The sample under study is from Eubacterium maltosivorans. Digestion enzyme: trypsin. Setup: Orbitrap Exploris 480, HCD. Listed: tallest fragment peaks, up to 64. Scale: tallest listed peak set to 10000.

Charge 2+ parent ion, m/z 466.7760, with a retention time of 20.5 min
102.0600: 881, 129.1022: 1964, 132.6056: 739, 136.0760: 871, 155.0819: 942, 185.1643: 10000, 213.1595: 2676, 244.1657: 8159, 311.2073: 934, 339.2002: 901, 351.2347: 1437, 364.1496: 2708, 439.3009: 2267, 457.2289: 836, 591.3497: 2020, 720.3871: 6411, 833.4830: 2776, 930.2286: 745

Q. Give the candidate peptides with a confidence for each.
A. VIEAYLPK - confident

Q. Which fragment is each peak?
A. 129.1022 [y1-H2O], 136.0760 [Imm-Y], 185.1643 [a2], 213.1595 [b2], 244.1657 [y2], 364.1496 [internal-EAY], 591.3497 [y5], 720.3871 [y6], 833.4830 [y7]